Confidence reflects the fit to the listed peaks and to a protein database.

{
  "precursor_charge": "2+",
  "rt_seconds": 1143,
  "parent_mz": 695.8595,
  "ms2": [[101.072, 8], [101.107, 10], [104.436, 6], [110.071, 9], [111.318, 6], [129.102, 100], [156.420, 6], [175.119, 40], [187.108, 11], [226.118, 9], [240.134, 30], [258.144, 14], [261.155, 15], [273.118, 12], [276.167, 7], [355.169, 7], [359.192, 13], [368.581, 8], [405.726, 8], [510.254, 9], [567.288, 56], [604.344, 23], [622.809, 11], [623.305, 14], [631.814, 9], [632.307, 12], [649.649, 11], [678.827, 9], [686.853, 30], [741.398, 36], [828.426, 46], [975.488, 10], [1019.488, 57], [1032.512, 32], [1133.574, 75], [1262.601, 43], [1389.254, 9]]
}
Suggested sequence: KETGFSHSQITR
Estimated probability: 99%
Lower-ranked matches: none
Molecular formula: C59H95N19O20; Precursor error: +3.1 ppm; Share of listed intensity explained: 65%; Bonds covered: 9 of 11; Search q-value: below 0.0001; Protein match: Calcineurin B homologous protein 1 (CHP1, Q99653); Residues: 19-30; Taxon: Homo sapiens; Measured neutral mass: 1389.704 Da; Order taken from the database: S8-I10
Ions assigned: 101.072: imm. Q | 101.107: a1 | 110.071: imm. H | 175.119: y1 | 240.134: b2-H2O | 258.144: b2 | 276.167: y2 | 359.192: b3 | 567.288: y10++ | 604.344: y5 | 622.809: y11-H2O++ | 623.305: y11-NH3++ | 631.814: y11++ | 632.307: b6-H2O | 686.853: p-H2O++ | 741.398: y6 | 828.426: y7 | 975.488: y8 | 1032.512: y9 | 1133.574: y10 | 1262.601: y11

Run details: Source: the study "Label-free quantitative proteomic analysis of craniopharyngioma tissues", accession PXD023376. This sample is of Homo sapiens origin. The sample: material: tumor tissue; clinical group: adamantinomatous craniopharyngioma. Protein digestion was performed with trypsin. Fragmentation by HCD; spectra measured on Q Exactive Plus.